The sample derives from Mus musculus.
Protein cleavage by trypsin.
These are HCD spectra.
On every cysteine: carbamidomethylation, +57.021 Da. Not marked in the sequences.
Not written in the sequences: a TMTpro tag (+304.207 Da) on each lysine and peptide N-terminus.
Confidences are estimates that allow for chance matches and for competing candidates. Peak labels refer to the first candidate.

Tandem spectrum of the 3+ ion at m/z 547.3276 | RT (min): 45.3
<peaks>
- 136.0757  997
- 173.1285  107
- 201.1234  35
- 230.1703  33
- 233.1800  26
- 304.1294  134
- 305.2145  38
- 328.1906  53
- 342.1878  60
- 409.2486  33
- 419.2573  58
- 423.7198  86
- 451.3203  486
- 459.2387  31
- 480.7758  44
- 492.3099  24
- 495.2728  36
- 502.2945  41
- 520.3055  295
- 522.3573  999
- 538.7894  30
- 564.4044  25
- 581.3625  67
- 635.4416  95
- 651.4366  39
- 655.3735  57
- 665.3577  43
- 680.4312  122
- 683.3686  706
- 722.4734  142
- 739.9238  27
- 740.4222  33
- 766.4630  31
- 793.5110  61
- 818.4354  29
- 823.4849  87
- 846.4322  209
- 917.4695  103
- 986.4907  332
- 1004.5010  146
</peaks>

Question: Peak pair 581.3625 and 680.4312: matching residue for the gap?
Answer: The residue matching the gap of 99.0687 is valine (V), residue mass 99.0684.

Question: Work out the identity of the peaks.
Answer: 451.3203: y1 | 564.4044: y2 | 651.4366: y3 | 766.4630: y4 | 823.4849: y5 | 480.7758: y6++ | 581.3625: b2 | 680.4312: b3 | 409.2486: b4++ | 495.2728: b6++ | 538.7894: b7++ | 136.0757: immonium Y | 305.2145: whole tag

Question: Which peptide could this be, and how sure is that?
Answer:
1) IYVHGDSLK (near certain, 99%)